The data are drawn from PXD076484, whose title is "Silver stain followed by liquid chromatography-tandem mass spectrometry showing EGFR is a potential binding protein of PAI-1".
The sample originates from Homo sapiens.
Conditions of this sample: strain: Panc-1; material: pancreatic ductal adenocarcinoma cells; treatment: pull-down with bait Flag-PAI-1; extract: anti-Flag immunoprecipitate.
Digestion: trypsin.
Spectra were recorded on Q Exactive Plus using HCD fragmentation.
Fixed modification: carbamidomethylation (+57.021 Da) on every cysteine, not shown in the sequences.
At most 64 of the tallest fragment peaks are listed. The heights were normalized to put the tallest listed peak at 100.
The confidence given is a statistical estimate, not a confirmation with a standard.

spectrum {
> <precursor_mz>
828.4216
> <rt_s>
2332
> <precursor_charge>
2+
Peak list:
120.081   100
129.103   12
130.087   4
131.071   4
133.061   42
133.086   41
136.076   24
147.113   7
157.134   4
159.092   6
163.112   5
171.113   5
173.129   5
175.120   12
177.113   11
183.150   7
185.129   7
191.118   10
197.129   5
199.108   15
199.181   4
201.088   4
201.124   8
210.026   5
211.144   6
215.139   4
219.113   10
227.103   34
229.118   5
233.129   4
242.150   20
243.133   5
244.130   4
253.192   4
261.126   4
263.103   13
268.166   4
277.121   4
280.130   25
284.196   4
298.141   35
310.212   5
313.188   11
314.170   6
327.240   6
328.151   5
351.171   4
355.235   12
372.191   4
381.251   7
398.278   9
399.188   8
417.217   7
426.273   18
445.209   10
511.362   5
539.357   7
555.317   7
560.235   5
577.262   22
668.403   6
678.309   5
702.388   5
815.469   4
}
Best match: AGLLALEFYTPEAFN [almost certain, 99%]
Theoretical neutral mass: 1654.8243 Da
Mass error: +2.6 ppm
Explained intensity: 70%
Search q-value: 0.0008
From protein: Dipeptidyl peptidase 3 (DPP3, Q9NY33)
Position in protein: 549-563
Precursor neutral mass: 1654.829 Da
Residues the ladder does not order: A1-L3, P11-E12
Fragment ions: 120.08 -> imm(F) | 133.06 -> y1 | 136.08 -> imm(Y) | 157.13 -> internal LA-28 | 171.11 -> internal GL | 185.13 -> internal LA | 191.12 -> internal AF-28 | 199.11 -> internal TP | 201.09 -> internal EA | 215.14 -> internal LE-28 | 219.11 -> internal AF | 227.10 -> internal PE | 242.15 -> b3 | 243.13 -> internal LE | 263.10 -> y2-17 | 277.12 -> internal EF | 280.13 -> y2 | 284.20 -> internal GLL | 298.14 -> internal PEA | 314.17 -> internal ALE | 327.24 -> a4 | 328.15 -> internal TPE | 351.17 -> y3 | 355.24 -> b4 | 398.28 -> a5 | 399.19 -> internal TPEA | 426.27 -> b5 | 445.21 -> internal PEAF | 511.36 -> a6 | 539.36 -> b6 | 560.24 -> y5-17 | 577.26 -> y5 | 668.40 -> b7 | 678.31 -> y6 | 815.47 -> b8